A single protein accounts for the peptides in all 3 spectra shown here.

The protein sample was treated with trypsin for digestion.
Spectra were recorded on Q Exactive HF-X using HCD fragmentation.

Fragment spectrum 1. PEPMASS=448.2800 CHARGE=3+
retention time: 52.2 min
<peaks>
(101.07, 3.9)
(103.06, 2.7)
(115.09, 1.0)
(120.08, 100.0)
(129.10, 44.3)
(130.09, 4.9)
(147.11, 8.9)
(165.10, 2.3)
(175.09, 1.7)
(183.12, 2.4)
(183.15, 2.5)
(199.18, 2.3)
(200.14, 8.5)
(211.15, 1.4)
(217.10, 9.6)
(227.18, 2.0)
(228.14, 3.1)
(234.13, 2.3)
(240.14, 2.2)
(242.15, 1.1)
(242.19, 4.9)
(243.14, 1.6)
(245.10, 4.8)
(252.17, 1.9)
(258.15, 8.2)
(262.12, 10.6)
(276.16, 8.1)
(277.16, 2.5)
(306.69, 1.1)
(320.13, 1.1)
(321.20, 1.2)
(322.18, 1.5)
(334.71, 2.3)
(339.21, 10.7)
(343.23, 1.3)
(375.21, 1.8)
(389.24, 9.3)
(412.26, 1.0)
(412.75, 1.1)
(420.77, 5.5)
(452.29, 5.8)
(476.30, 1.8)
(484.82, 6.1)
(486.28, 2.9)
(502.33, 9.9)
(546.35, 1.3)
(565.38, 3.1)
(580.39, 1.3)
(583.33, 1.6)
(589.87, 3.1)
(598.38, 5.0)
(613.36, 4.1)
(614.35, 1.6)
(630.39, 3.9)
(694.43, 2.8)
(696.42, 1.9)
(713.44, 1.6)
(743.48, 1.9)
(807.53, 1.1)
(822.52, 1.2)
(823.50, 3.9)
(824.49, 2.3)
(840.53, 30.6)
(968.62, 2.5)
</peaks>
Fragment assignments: 147.11 y1 +K, 276.16 y2 +E, 389.24 y3 +I, 502.33 y4 +I, 630.39 y5 +Q, 743.48 y6 +L, 840.53 y7 +P, 420.77 y7^2, 968.62 y8 +K, 484.82 y8^2, 598.38 y10^2 +NL, 262.12 b2 +FN, 375.21 b3 +L, 713.44 b6 +KPL, 129.10 y1-18, 130.09 y1-17, 258.15 y2-18, 613.36 y5-17, 306.69 y5-18^2, 822.52 y7-18, 823.50 y7-17, 412.26 y7-17^2, 476.30 y8-17^2, 589.87 y10-17^2, 245.10 b2-17, 486.28 b4-17, 583.33 b5-17, 696.42 b6-17, 412.75 b7-17^2, 234.13 a2, 183.15 int(PL-28), 199.18 int(II-28), 200.14 int(NL-28), 211.15 int(PL), 227.18 int(II), 228.14 int(NL), 242.15 int(LQ), 242.19 int(LK), 243.14 int(IE), 339.21 int(PLQ), 452.29 int(PLQI), 565.38 int(PLQII), 101.07 immonium Q, 120.08 immonium F
Sequences that fit:
1) FNLKPLQIIEK, probability 99%

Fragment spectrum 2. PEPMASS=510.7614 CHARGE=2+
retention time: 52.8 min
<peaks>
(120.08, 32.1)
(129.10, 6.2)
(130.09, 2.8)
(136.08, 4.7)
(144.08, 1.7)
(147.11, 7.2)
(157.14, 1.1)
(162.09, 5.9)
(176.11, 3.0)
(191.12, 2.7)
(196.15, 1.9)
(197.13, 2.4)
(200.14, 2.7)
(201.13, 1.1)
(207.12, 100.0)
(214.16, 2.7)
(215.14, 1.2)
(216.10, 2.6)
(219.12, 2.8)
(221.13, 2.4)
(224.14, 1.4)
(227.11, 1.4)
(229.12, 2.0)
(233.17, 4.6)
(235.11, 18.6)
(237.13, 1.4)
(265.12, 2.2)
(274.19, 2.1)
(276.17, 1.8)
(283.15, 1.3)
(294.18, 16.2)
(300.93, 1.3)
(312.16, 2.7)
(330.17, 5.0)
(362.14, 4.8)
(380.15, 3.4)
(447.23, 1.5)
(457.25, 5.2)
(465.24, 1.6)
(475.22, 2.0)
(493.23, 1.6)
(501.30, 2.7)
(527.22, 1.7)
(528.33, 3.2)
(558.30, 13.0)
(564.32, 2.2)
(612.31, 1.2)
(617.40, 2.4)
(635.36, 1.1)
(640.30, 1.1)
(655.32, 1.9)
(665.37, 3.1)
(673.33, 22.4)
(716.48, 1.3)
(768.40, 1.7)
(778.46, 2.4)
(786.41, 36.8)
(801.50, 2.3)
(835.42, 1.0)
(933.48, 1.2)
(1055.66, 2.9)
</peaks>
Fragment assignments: 147.11 y1 +K, 294.18 y2 +F, 457.25 y3 +Y, 558.30 y4 +T, 673.33 y5 +D, 786.41 y6 +I, 933.48 y7 +F, 235.11 b2 +SF, 129.10 y1-18, 130.09 y1-17, 276.17 y2-18, 655.32 y5-18, 768.40 y6-18, 207.12 a2, 201.13 int(ID-28), 229.12 int(ID), 237.13 int(TY-28), 265.12 int(TY), 312.16 int(IDT-18), 330.17 int(IDT), 362.14 int(DTY-18), 380.15 int(DTY), 493.23 int(IDTY), 527.22 int(DTYF), 120.08 immonium F, 136.08 immonium Y
Sequences that fit:
1) SFIDTYFK, probability 99%

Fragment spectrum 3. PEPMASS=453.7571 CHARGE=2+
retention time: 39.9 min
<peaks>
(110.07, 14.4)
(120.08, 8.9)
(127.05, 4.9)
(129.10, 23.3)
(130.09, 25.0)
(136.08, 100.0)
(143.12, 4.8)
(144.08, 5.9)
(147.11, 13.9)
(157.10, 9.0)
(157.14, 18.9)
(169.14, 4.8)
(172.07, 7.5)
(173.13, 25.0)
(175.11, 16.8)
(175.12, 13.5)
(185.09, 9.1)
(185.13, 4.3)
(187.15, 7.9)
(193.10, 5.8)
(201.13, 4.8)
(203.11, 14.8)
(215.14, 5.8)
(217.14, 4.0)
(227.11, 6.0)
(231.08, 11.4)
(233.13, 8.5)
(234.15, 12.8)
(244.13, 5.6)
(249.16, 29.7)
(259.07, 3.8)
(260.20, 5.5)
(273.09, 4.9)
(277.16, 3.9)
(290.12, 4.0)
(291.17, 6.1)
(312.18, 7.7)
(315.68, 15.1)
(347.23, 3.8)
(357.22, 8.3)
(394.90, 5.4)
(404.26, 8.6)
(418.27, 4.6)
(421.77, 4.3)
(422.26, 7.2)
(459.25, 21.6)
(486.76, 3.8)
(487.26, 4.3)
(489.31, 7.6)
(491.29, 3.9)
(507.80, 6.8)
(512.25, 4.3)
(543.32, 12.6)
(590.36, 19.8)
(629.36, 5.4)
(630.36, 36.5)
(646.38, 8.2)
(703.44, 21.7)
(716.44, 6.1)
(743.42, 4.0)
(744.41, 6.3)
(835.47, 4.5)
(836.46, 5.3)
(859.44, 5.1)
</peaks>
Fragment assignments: 147.11 y1 +K, 234.15 y2 +S, 291.17 y3 +G, 404.26 y4 +I, 630.36 y6 +PE, 315.68 y6^2, 277.16 b2 +YL, 129.10 y1-18, 130.09 y1-17, 249.16 a2, 136.08 immonium Y
Sequences that fit:
1) YLPEIGSK, probability 99%
Further peaks fit a co-eluting peptide: TTLTAAISK [z=2] - 203.11 b2, 347.23 y3, 418.27 y4, 489.31 y5, 590.36 y6, 703.44 y7

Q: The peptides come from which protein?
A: DNA polymerase I (polA, A0ABM9V1V6, Leuconostoc gasicomitatum).

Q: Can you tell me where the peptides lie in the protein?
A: FNLKPLQIIEK (175-185), SFIDTYFK (751-758), YLPEIGSK (789-796).

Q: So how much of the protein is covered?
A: The sequence coverage is 27 of 893 residues, equal to 3%.